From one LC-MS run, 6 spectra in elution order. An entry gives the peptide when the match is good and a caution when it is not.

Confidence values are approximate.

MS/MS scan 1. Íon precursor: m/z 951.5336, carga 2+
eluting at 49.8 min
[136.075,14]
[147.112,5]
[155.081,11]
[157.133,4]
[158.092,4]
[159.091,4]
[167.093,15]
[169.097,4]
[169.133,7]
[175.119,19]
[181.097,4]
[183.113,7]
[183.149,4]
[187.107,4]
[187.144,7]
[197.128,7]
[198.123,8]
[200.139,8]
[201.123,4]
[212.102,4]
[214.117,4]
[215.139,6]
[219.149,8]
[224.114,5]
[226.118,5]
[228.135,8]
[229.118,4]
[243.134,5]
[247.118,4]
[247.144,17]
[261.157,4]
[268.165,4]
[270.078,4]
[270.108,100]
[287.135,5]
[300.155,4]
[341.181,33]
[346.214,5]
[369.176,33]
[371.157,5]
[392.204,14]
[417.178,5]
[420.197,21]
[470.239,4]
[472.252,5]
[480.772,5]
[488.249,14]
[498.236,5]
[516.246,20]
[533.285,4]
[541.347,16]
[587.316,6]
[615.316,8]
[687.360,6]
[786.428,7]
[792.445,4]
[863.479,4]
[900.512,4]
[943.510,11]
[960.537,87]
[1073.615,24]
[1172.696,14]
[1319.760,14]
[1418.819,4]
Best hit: LTPGDVFVIPAGH[+57.0215]PVAVR, 75%
Assigned peaks:
[136.075,14] [n/a]
[147.112,5] [n/a]
[155.081,11] [n/a]
[157.133,4] [n/a]
[158.092,4] [y1-NH3]
[159.091,4] [n/a]
[167.093,15] [n/a]
[169.097,4] [n/a]
[169.133,7] [n/a]
[175.119,19] [y1]
[181.097,4] [n/a]
[183.113,7] [n/a]
[183.149,4] [n/a]
[187.107,4] [n/a]
[187.144,7] [a2]
[197.128,7] [b2-H2O]
[198.123,8] [n/a]
[200.139,8] [n/a]
[201.123,4] [n/a]
[212.102,4] [n/a]
[214.117,4] [n/a]
[215.139,6] [b2]
[219.149,8] [n/a]
[224.114,5] [n/a]
[226.118,5] [internal-PAG]
[228.135,8] [n/a]
[229.118,4] [n/a]
[243.134,5] [n/a]
[247.118,4] [n/a]
[247.144,17] [n/a]
[261.157,4] [n/a]
[268.165,4] [internal-PVA]
[270.078,4] [n/a]
[270.108,100] [internal-PGD]
[287.135,5] [n/a]
[300.155,4] [n/a]
[341.181,33] [n/a]
[346.214,5] [internal-VFV]
[369.176,33] [internal-PGDV]
[371.157,5] [internal-TPGD]
[392.204,14] [n/a]
[417.178,5] [n/a]
[420.197,21] [internal-PAGH[+57.0215]]
[470.239,4] [n/a]
[472.252,5] [y9-NH3 2+]
[480.772,5] [y9 2+]
[488.249,14] [n/a]
[498.236,5] [n/a]
[516.246,20] [internal-PGDVF]
[533.285,4] [n/a]
[541.347,16] [y5]
[587.316,6] [n/a]
[615.316,8] [internal-PGDVFV]
[687.360,6] [n/a]
[786.428,7] [n/a]
[792.445,4] [y7]
[863.479,4] [y8]
[900.512,4] [n/a]
[943.510,11] [y9-NH3]
[960.537,87] [y9]
[1073.615,24] [y10]
[1172.696,14] [y11]
[1319.760,14] [y12]
[1418.819,4] [y13]

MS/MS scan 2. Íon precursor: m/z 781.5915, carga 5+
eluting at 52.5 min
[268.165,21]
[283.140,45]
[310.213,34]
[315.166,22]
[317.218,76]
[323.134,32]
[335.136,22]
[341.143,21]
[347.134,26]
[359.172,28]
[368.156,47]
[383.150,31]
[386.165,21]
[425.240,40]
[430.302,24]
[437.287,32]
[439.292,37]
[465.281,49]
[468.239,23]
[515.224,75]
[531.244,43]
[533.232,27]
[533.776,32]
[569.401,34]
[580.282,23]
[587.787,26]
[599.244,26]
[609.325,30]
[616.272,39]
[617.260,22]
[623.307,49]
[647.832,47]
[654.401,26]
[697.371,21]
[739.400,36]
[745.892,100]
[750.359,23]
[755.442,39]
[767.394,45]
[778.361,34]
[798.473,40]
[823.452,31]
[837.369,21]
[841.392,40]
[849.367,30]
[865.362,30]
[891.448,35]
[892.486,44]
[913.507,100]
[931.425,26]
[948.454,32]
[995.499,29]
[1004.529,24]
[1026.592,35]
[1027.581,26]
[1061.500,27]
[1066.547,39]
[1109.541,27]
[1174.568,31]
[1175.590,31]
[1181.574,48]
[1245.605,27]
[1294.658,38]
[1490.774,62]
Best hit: EAANFTSQVIIMNHPGQIGNGYAPVLDC[+71.0371]HTSHIAVK, 40%
Assigned peaks:
[268.165,21] [internal-APV]
[283.140,45] [internal-PGQ]
[310.213,34] [internal-PVL]
[315.166,22] [internal-SQV]
[317.218,76] [y3]
[323.134,32] [n/a]
[335.136,22] [internal-NGY]
[341.143,21] [n/a]
[347.134,26] [n/a]
[359.172,28] [internal-IMN]
[368.156,47] [b4-H2O]
[383.150,31] [internal-MNH]
[386.165,21] [b4]
[425.240,40] [internal-PVLD]
[430.302,24] [y4]
[437.287,32] [n/a]
[439.292,37] [n/a]
[465.281,49] [n/a]
[468.239,23] [n/a]
[515.224,75] [b5-H2O]
[531.244,43] [n/a]
[533.232,27] [b5]
[533.776,32] [y9 2+]
[569.401,34] [n/a]
[580.282,23] [n/a]
[587.787,26] [n/a]
[599.244,26] [n/a]
[609.325,30] [n/a]
[616.272,39] [b6-H2O]
[617.260,22] [b6-NH3]
[623.307,49] [n/a]
[647.832,47] [y11 2+]
[654.401,26] [y6]
[697.371,21] [y12 2+]
[739.400,36] [n/a]
[745.892,100] [y13 2+]
[750.359,23] [n/a]
[755.442,39] [y7]
[767.394,45] [n/a]
[778.361,34] [n/a]
[798.473,40] [n/a]
[823.452,31] [n/a]
[837.369,21] [n/a]
[841.392,40] [n/a]
[849.367,30] [b8]
[865.362,30] [n/a]
[891.448,35] [y16 2+]
[892.486,44] [n/a]
[913.507,100] [n/a]
[931.425,26] [b9-NH3]
[948.454,32] [b9]
[995.499,29] [n/a]
[1004.529,24] [n/a]
[1026.592,35] [n/a]
[1027.581,26] [n/a]
[1061.500,27] [n/a]
[1066.547,39] [y9]
[1109.541,27] [n/a]
[1174.568,31] [n/a]
[1175.590,31] [n/a]
[1181.574,48] [y10]
[1245.605,27] [n/a]
[1294.658,38] [y11]
[1490.774,62] [y13]

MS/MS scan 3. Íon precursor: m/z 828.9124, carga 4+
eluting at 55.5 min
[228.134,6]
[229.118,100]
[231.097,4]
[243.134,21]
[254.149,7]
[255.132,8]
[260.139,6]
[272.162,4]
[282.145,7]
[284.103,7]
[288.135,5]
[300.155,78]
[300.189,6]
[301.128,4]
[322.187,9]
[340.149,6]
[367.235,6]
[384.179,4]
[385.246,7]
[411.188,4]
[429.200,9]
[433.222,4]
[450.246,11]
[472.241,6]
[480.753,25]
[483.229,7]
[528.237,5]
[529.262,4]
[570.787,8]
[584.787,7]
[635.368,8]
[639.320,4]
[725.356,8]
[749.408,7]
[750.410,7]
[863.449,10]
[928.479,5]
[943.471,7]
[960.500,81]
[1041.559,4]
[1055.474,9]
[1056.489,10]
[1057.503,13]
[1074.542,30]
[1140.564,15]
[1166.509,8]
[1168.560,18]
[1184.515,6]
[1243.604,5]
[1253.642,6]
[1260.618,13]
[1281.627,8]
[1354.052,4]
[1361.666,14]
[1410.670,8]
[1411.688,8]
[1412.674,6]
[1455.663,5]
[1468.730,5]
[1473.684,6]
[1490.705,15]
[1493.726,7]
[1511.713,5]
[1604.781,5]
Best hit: LDALEPDNRIESEGGLIETWNPNNK[+57.0215]QFR, 40%
Assigned peaks:
[228.134,6] [internal-GGL]
[229.118,100] [b2]
[231.097,4] [internal-ET]
[243.134,21] [internal-LE]
[254.149,7] [n/a]
[255.132,8] [n/a]
[260.139,6] [internal-TW-CO]
[272.162,4] [a3]
[282.145,7] [b3-H2O]
[284.103,7] [n/a]
[288.135,5] [internal-TW]
[300.155,78] [b3]
[300.189,6] [n/a]
[301.128,4] [internal-WN]
[322.187,9] [y2]
[340.149,6] [n/a]
[367.235,6] [n/a]
[384.179,4] [n/a]
[385.246,7] [n/a]
[411.188,4] [n/a]
[429.200,9] [internal-DALE]
[433.222,4] [y3-NH3]
[450.246,11] [y3]
[472.241,6] [y7-NH3 2+]
[480.753,25] [y7 2+]
[483.229,7] [internal-PDNR]
[528.237,5] [n/a]
[529.262,4] [y8-NH3 2+]
[570.787,8] [n/a]
[584.787,7] [n/a]
[635.368,8] [y4]
[639.320,4] [internal-PNNK[+57.0215]Q]
[725.356,8] [internal-PDNRIE]
[749.408,7] [y5]
[750.410,7] [n/a]
[863.449,10] [y6]
[928.479,5] [n/a]
[943.471,7] [y7-NH3]
[960.500,81] [y7]
[1041.559,4] [n/a]
[1055.474,9] [n/a]
[1056.489,10] [n/a]
[1057.503,13] [y8-NH3]
[1074.542,30] [y8]
[1140.564,15] [n/a]
[1166.509,8] [n/a]
[1168.560,18] [b21-NH3 2+]
[1184.515,6] [n/a]
[1243.604,5] [y9-NH3]
[1253.642,6] [n/a]
[1260.618,13] [y9]
[1281.627,8] [n/a]
[1354.052,4] [n/a]
[1361.666,14] [y10]
[1410.670,8] [n/a]
[1411.688,8] [n/a]
[1412.674,6] [n/a]
[1455.663,5] [n/a]
[1468.730,5] [n/a]
[1473.684,6] [y11-NH3]
[1490.705,15] [y11]
[1493.726,7] [n/a]
[1511.713,5] [n/a]
[1604.781,5] [n/a]

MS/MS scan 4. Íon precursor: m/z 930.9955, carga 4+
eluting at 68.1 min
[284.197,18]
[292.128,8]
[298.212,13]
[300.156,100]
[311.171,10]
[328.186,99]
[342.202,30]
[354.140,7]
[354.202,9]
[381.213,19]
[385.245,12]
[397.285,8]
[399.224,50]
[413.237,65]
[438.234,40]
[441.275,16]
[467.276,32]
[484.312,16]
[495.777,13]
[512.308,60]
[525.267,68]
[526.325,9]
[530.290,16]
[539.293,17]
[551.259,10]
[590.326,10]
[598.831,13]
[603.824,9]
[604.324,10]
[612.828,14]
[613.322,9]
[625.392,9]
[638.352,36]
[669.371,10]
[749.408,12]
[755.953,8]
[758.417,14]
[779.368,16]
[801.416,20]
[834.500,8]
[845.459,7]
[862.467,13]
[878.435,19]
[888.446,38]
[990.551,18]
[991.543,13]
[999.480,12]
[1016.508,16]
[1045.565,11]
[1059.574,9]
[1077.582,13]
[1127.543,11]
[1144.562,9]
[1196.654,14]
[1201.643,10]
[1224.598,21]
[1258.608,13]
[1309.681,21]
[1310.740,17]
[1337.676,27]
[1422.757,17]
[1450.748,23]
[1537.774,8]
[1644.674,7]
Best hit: VLDLAIPVNRPGQLQSFLLSGNQNQQSYLSGFSK with an M+2 precursor, 85%
Residues whose order the peaks leave open: V1-D3, P7-S20, G21-Q23, F32-K34
Assigned peaks:
[284.197,18] [n/a]
[292.128,8] [internal-SGF]
[298.212,13] [internal-LAI]
[300.156,100] [internal-DLA]
[311.171,10] [internal-PVN]
[328.186,99] [b3]
[342.202,30] [internal-LDL]
[354.140,7] [n/a]
[354.202,9] [n/a]
[381.213,19] [y3]
[385.245,12] [n/a]
[397.285,8] [n/a]
[399.224,50] [n/a]
[413.237,65] [internal-LDLA]
[438.234,40] [y4]
[441.275,16] [b4]
[467.276,32] [internal-PVNR]
[484.312,16] [a5]
[495.777,13] [n/a]
[512.308,60] [b5]
[525.267,68] [y5]
[526.325,9] [n/a]
[530.290,16] [n/a]
[539.293,17] [n/a]
[551.259,10] [n/a]
[590.326,10] [n/a]
[598.831,13] [n/a]
[603.824,9] [n/a]
[604.324,10] [n/a]
[612.828,14] [n/a]
[613.322,9] [n/a]
[625.392,9] [b6]
[638.352,36] [y6]
[669.371,10] [n/a]
[749.408,12] [n/a]
[755.953,8] [n/a]
[758.417,14] [n/a]
[779.368,16] [y14 2+]
[801.416,20] [y7]
[834.500,8] [n/a]
[845.459,7] [n/a]
[862.467,13] [n/a]
[878.435,19] [n/a]
[888.446,38] [y8]
[990.551,18] [n/a]
[991.543,13] [n/a]
[999.480,12] [y9-NH3]
[1016.508,16] [y9]
[1045.565,11] [n/a]
[1059.574,9] [n/a]
[1077.582,13] [n/a]
[1127.543,11] [y10-NH3]
[1144.562,9] [y10]
[1196.654,14] [n/a]
[1201.643,10] [n/a]
[1224.598,21] [n/a]
[1258.608,13] [y11]
[1309.681,21] [n/a]
[1310.740,17] [n/a]
[1337.676,27] [n/a]
[1422.757,17] [n/a]
[1450.748,23] [n/a]
[1537.774,8] [n/a]
[1644.674,7] [n/a]

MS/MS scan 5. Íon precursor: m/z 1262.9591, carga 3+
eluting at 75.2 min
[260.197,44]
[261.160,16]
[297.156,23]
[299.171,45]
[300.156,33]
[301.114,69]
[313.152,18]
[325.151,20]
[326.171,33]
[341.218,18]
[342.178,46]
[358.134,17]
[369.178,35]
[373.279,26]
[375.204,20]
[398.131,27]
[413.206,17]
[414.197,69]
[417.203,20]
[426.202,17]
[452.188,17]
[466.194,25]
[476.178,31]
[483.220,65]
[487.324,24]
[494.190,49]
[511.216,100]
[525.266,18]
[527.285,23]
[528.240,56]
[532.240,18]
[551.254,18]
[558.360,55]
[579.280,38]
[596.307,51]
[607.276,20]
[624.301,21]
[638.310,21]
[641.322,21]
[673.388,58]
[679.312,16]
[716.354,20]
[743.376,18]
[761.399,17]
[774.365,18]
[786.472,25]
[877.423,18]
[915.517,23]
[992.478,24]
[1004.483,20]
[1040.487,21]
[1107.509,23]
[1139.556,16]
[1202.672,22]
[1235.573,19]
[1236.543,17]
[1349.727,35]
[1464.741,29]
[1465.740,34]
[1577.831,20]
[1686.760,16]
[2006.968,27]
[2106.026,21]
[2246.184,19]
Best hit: LGENNLFGSSPIDQAHVDQWIDFSSLEIDANLLK with an M+1 precursor, 80%
Assigned peaks:
[260.197,44] [y2]
[261.160,16] [n/a]
[297.156,23] [n/a]
[299.171,45] [internal-ANL]
[300.156,33] [b3]
[301.114,69] [internal-GEN]
[313.152,18] [n/a]
[325.151,20] [n/a]
[326.171,33] [internal-PID]
[341.218,18] [internal-NLL]
[342.178,46] [internal-NNL]
[358.134,17] [internal-ENN]
[369.178,35] [n/a]
[373.279,26] [y3]
[375.204,20] [internal-NLF]
[398.131,27] [n/a]
[413.206,17] [n/a]
[414.197,69] [b4]
[417.203,20] [n/a]
[426.202,17] [n/a]
[452.188,17] [internal-DQAH]
[466.194,25] [n/a]
[476.178,31] [n/a]
[483.220,65] [n/a]
[487.324,24] [y4]
[494.190,49] [n/a]
[511.216,100] [b5-NH3]
[525.266,18] [internal-PIDQA]
[527.285,23] [n/a]
[528.240,56] [b5]
[532.240,18] [n/a]
[551.254,18] [n/a]
[558.360,55] [y5]
[579.280,38] [n/a]
[596.307,51] [n/a]
[607.276,20] [n/a]
[624.301,21] [b6-NH3]
[638.310,21] [n/a]
[641.322,21] [b6]
[673.388,58] [y6]
[679.312,16] [n/a]
[716.354,20] [n/a]
[743.376,18] [n/a]
[761.399,17] [n/a]
[774.365,18] [n/a]
[786.472,25] [y7]
[877.423,18] [n/a]
[915.517,23] [y8]
[992.478,24] [n/a]
[1004.483,20] [n/a]
[1040.487,21] [n/a]
[1107.509,23] [n/a]
[1139.556,16] [n/a]
[1202.672,22] [y11]
[1235.573,19] [n/a]
[1236.543,17] [n/a]
[1349.727,35] [y12]
[1464.741,29] [y13]
[1465.740,34] [y13 isotope]
[1577.831,20] [y14]
[1686.760,16] [n/a]
[2006.968,27] [y17]
[2106.026,21] [n/a]
[2246.184,19] [n/a]

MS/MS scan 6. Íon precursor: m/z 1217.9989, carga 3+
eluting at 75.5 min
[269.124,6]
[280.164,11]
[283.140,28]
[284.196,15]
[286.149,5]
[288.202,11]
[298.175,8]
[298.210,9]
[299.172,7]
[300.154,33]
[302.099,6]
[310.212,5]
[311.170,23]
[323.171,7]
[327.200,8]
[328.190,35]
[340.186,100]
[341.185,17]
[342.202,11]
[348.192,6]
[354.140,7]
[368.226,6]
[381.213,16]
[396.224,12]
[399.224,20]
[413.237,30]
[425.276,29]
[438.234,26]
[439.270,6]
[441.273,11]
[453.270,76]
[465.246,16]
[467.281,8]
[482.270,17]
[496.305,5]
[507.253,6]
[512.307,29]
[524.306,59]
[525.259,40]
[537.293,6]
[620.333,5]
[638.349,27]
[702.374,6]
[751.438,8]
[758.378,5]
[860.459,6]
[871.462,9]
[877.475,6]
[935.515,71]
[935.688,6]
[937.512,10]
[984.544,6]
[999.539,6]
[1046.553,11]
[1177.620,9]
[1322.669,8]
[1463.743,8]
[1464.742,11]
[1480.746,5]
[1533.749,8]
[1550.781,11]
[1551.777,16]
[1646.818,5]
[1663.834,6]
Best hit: VLDLVIPVNRPGEPQSFLLSGNQNQPSILSGFSK with an M+1 precursor, 80%
Assigned peaks:
[269.124,6] [n/a]
[280.164,11] [internal-PSI-H2O]
[283.140,28] [n/a]
[284.196,15] [n/a]
[286.149,5] [n/a]
[288.202,11] [n/a]
[298.175,8] [internal-PSI]
[298.210,9] [n/a]
[299.172,7] [n/a]
[300.154,33] [n/a]
[302.099,6] [n/a]
[310.212,5] [internal-VIP]
[311.170,23] [y6-NH3 2+]
[323.171,7] [n/a]
[327.200,8] [n/a]
[328.190,35] [b3]
[340.186,100] [n/a]
[341.185,17] [n/a]
[342.202,11] [internal-LDL]
[348.192,6] [internal-SFL]
[354.140,7] [n/a]
[368.226,6] [n/a]
[381.213,16] [y3]
[396.224,12] [n/a]
[399.224,20] [n/a]
[413.237,30] [n/a]
[425.276,29] [n/a]
[438.234,26] [y4]
[439.270,6] [n/a]
[441.273,11] [b4]
[453.270,76] [n/a]
[465.246,16] [n/a]
[467.281,8] [n/a]
[482.270,17] [n/a]
[496.305,5] [n/a]
[507.253,6] [y5-H2O]
[512.307,29] [n/a]
[524.306,59] [n/a]
[525.259,40] [y5]
[537.293,6] [n/a]
[620.333,5] [y6-H2O]
[638.349,27] [y6]
[702.374,6] [n/a]
[751.438,8] [y7]
[758.378,5] [n/a]
[860.459,6] [n/a]
[871.462,9] [n/a]
[877.475,6] [n/a]
[935.515,71] [y9]
[935.688,6] [n/a]
[937.512,10] [n/a]
[984.544,6] [n/a]
[999.539,6] [n/a]
[1046.553,11] [y10-NH3]
[1177.620,9] [y11]
[1322.669,8] [n/a]
[1463.743,8] [n/a]
[1464.742,11] [n/a]
[1480.746,5] [n/a]
[1533.749,8] [n/a]
[1550.781,11] [n/a]
[1551.777,16] [n/a]
[1646.818,5] [n/a]
[1663.834,6] [n/a]

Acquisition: Enzyme used for proteolysis: trypsin. Fragmentation by HCD.